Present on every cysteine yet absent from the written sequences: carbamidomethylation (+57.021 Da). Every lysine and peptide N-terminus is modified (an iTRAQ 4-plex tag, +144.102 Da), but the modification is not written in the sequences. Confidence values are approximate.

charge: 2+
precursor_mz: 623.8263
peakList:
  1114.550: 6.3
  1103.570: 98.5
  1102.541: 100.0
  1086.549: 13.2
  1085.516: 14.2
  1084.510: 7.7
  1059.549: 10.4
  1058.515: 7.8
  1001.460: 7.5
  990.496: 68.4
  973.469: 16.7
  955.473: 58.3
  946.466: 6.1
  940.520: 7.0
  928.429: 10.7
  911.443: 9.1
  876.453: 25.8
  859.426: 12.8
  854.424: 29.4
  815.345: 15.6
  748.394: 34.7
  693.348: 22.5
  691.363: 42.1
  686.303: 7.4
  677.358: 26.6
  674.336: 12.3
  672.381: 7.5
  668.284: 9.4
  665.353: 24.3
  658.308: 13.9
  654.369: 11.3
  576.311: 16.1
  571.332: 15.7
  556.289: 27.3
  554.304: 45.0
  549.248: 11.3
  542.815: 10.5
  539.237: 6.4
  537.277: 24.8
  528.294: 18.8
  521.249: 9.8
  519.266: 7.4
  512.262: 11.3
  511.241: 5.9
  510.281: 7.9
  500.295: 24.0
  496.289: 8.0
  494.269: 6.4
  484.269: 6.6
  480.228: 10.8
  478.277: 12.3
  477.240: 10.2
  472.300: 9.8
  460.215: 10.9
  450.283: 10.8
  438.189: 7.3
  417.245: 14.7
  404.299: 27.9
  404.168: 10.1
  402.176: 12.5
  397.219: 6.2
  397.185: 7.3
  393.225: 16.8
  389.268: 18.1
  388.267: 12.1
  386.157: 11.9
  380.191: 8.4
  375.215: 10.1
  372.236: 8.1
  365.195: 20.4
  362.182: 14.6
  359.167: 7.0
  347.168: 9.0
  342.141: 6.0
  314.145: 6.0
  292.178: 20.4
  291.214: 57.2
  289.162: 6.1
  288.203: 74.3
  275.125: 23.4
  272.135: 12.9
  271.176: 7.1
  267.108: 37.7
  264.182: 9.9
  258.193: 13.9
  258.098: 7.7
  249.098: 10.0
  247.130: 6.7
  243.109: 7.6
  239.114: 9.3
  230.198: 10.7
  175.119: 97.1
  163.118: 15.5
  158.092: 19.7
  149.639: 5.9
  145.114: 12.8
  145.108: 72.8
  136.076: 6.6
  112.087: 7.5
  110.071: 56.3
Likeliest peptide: FTYHHELR (prob. 0.99)
PTMs: only the fixed ones; Elemental formula: C55[13C]3H83N16[15N]O14; Error: +0.3 ppm; Share of listed intensity explained: 42%; Cleavages seen: 7 of 7; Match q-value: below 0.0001; Measured neutral mass: 1245.638 Da; Stretches of unproven order: none
Ion assignments: 175.119 y1, 288.203 y2, 417.245 y3, 554.304 y4, 691.363 y5, 854.424 y6, 955.473 y7, 292.178 b1, 393.225 b2, 556.289 b3, 693.348 b4, 480.228 b6++, 158.092 y1-NH3, 271.176 y2-NH3, 537.277 y4-NH3, 674.336 y5-NH3, 375.215 b2-H2O, 264.182 a1, 528.294 a3, 665.353 a4, 362.182 int(HEL-H2O), 380.191 int(HEL), 386.157 int(HHE-H2O), 402.176 int(TYH), 404.168 int(HHE), 438.189 int(YHH), 539.237 int(TYHH), 110.071 Imm-H, 112.087 Imm-R-NH3, 136.076 Imm-Y, 145.108 intact tag

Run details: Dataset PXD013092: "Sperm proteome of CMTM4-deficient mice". The origin of the sample is Mus musculus. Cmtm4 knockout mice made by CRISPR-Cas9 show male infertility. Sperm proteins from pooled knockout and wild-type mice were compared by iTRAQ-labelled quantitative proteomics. Experimental condition: material: sperm; itraq mix: Cmtm4 knockout and wild type. Digest: trypsin. Spectra from Q Exactive.